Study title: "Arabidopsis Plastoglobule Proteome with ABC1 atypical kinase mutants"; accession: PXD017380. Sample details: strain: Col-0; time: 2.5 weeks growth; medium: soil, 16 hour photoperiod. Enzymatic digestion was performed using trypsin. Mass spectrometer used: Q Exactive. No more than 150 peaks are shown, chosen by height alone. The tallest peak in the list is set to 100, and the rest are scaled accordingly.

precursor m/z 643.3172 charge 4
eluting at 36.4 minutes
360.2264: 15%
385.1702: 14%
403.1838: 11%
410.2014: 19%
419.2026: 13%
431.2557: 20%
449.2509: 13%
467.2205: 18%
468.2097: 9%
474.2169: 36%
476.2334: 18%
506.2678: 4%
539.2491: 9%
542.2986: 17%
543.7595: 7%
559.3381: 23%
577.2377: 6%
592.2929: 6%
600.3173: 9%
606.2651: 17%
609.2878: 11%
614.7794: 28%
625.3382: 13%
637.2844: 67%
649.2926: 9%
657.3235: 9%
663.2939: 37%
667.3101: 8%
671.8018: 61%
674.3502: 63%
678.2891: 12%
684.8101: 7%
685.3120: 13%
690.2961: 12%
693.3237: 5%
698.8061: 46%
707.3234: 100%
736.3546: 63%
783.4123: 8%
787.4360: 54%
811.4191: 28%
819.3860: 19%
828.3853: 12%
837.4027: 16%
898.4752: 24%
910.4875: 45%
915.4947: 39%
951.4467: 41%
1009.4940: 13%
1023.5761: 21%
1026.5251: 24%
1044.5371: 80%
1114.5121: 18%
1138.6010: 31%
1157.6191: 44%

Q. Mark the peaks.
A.
360.2264,y3
385.1702,b3-H2O
403.1838,b3
410.2014,b7-H2O^2
419.2026,b7^2
449.2509,y8-H2O^2
467.2205,b8-H2O^2
474.2169,b4
476.2334,b8^2
542.2986,y5-NH3
606.2651,b10-NH3^2
609.2878,a5
614.7794,b10^2
637.2844,b5
657.3235,y6-NH3
663.2939,b11-NH3^2
671.8018,b11^2
674.3502,y6
698.8061,b12-NH3^2
707.3234,b12^2
736.3546,b6
787.4360,y7
819.3860,b7-H2O
828.3853,b14^2
837.4027,b7
898.4752,y8-NH3
915.4947,y8
951.4467,b8
1026.5251,y9-H2O
1044.5371,y9
1114.5121,b9
1157.6191,y10

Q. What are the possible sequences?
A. HHQAYVTNYNNALEQLDQAVNK - 99%

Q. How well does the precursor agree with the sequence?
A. The calculated m/z comes out at 643.3150, for an error of +3.4 ppm.

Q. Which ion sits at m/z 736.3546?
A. The peak at m/z 736.3546 is the ion b6, which here means the first 6 residues (HHQAYV), charge 1+.